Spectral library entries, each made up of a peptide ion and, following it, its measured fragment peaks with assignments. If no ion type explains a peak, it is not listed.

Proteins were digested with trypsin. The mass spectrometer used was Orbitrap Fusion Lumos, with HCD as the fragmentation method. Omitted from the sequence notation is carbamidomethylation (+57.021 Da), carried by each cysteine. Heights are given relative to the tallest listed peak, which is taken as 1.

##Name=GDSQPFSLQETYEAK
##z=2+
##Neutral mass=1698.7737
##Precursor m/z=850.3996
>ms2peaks
136.076, 1.00 "immonium Y"
1312.647, 0.81 "y11+"
1068.513, 0.62 "y9+"
129.103, 0.62 "y1-H2O+"
173.056, 0.48 "b2+"
120.081, 0.44 "immonium F"
147.113, 0.42 "y1+"
201.124, 0.37 "y2-NH3+"
611.305, 0.32 "y5+"
868.407, 0.31 "y7+"
740.347, 0.30 "y6+"
242.078, 0.29 "b3-H2O+"
218.151, 0.26 "y2+"
981.491, 0.25 "y8+"
332.161, 0.24 "internal-PFS"
260.088, 0.24 "b3+"
1215.593, 0.21 "y10+"
510.257, 0.21 "y4+"
370.137, 0.20 "b4-H2O+"
329.182, 0.19 "y3-H2O+"
145.061, 0.18 "a2+"
130.087, 0.18 "y1-NH3+"
347.193, 0.15 "y3+"
702.348, 0.13 "internal-PFSLQE"
Est. probability: 0.99

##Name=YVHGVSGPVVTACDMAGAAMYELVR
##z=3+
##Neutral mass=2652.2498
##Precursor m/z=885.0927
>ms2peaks
1009.514, 1.00 "y9+"
136.076, 0.80 "immonium Y"
1080.552, 0.55 "y10+"
896.462, 0.47 "b9+"
881.455, 0.46 "y7+"
995.533, 0.38 "b10+"
175.119, 0.32 "y1+"
810.420, 0.27 "y6+"
1211.594, 0.26 "y11+"
679.381, 0.22 "y5+"
1326.612, 0.21 "y12+"
1486.646, 0.20 "y13+"
952.501, 0.19 "y8+"
133.044, 0.18 "immonium C(cam)"
448.152, 0.17 "internal-TACD"
340.189, 0.15 "y5++"
700.344, 0.15 "b7+"
400.201, 0.14 "b3+"
347.104, 0.14 "internal-ACD"
556.291, 0.13 "b5+"
516.317, 0.13 "y4+"
387.273, 0.12 "y3+"
1096.583, 0.12 "b11+"
399.203, 0.12 "b8++"
254.151, 0.11 "internal-GPV"
1442.686, 0.11 "b14+"
457.221, 0.10 "b4+"
274.189, 0.09 "y2+"
539.791, 0.09 "b11-H2O++"
682.331, 0.08 "b7-H2O+"
1167.615, 0.08 "b12+"
868.472, 0.08 "a9+"
Est. probability: 0.99

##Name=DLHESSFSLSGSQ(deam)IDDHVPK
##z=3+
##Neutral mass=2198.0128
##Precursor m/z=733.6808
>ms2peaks
120.081, 1.00 "immonium F"
885.374, 0.90 "b8-H2O+"
244.166, 0.85 "y2+"
903.385, 0.69 "b8+"
129.103, 0.63 "y1-H2O+"
366.178, 0.49 "b3+"
201.124, 0.44 "a2+"
798.345, 0.43 "b7-H2O+"
495.220, 0.43 "b4+"
1183.562, 0.41 "y11+"
669.285, 0.33 "b6+"
710.350, 0.31 "y6+"
582.253, 0.31 "b5+"
147.113, 0.29 "y1+"
651.273, 0.28 "b6-H2O+"
1096.531, 0.28 "y10+"
823.431, 0.27 "y7+"
816.350, 0.25 "b7+"
467.190, 0.24 "internal-DDHV"
368.121, 0.23 "internal-DDH"
998.460, 0.21 "b9-H2O+"
226.155, 0.17 "y2-H2O+"
481.203, 0.16 "internal-IDDH"
480.294, 0.15 "y4+"
229.119, 0.14 "b2+"
788.356, 0.13 "a7+"
343.235, 0.13 "y3+"
130.087, 0.13 "y1-NH3+"
1039.513, 0.12 "y9+"
Est. probability: 0.98